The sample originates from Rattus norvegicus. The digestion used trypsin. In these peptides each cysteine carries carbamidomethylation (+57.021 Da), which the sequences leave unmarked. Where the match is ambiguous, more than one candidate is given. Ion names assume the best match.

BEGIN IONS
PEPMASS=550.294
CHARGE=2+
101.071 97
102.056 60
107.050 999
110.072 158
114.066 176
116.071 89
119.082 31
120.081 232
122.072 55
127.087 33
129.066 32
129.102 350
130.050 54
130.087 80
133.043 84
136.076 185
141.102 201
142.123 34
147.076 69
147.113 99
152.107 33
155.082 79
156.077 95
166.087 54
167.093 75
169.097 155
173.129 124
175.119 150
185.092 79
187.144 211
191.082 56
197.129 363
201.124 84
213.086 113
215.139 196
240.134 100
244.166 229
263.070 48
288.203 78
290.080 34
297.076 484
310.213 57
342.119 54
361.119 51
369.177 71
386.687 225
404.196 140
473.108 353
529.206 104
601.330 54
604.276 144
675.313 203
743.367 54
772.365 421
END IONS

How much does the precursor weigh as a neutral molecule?
1098.573 Da, from (m/z − 1.00728) × 2.

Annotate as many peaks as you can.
{"147.113": "y1", "244.166": "y2", "404.196": "y3", "604.276": "y5", "675.313": "y6", "772.365": "y7", "386.687": "y7++", "215.139": "b2", "129.102": "y1-H2O", "130.087": "y1-NH3", "197.129": "b2-H2O", "310.213": "b3-H2O", "187.144": "a2", "240.134": "internal PAA", "361.119": "internal AEC", "369.177": "internal PAAE", "529.206": "internal PAAEC", "102.056": "imm E", "133.043": "imm C(cam)"}

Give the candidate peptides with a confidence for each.
1. LTLPAAECPK (99%)

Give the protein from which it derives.
Immunoglobulin heavy constant epsilon (ENSRNOG00000063638, A0A8I5ZMX9), residues 74 to 83 (shared; other genes: 2).

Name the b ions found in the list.
b2.

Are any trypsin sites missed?
Zero missed sites.

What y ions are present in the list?
y1, y2, y3, y5, y6 and y7.